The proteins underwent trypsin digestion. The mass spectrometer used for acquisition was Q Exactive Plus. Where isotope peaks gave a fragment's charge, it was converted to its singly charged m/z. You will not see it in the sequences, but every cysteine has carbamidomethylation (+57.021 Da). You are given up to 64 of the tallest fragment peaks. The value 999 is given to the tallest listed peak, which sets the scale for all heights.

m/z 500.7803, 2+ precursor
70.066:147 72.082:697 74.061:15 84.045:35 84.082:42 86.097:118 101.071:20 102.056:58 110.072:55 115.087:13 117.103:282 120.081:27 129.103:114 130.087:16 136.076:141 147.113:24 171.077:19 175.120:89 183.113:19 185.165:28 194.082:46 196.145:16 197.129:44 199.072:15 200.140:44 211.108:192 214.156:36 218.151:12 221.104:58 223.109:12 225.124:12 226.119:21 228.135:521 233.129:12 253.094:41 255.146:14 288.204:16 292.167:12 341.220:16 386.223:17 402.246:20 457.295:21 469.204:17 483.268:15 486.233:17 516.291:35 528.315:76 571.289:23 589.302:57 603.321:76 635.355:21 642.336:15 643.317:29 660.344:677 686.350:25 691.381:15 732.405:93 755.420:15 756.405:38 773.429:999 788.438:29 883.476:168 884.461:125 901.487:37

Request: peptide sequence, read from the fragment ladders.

Neutral mass 999.546 Da (precursor m/z 500.7803, 2+).

In the y series, reading runs from the C-terminus and begins at water plus a proton (19.018):
y1 175.120: +156.102 = R
y2 288.204: +113.084 = L/I
y3 402.246: +114.042 = N
y4 516.291: +114.045 = N
y5 603.321: +87.030 = S
y6 660.344: +57.023 = G
y7 773.429: +113.085 = L/I
y8 901.487: +128.058 = Q
Delta mass, final y ion to intact peptide (MH+): 99.07 = V

b ladder, read from the N-terminal end, beginning with a proton (1.007):
b2 228.135: +227.128 = perhaps A + R, or L/I + N, or Q + V (order unknown)
b3 341.220: +113.085 = L/I

Peptide matched to the spectrum: VQIGSNNIR, computed mass 999.546 Da. The mass differences alone cannot distinguish L from I.

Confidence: secure, 99%
Labelled peaks: {"y7": 773.429, "imm. V": 72.082, "y6": 660.344, "b2": 228.135, "b2-NH3": 211.108, "y8-H2O": 883.476, "y8-NH3": 884.461, "imm. L/I": 86.097, "y1": 175.120, "y5": 603.321, "a2": 200.140, "y7-NH3": 756.405, "y8": 901.487, "imm. Q-NH3": 84.045, "y4": 516.291, "y6-NH3": 643.317, "imm. Q": 101.071, "y3": 402.246, "y2": 288.204, "b3": 341.220, "y6-H2O": 642.336, "y7-H2O": 755.420}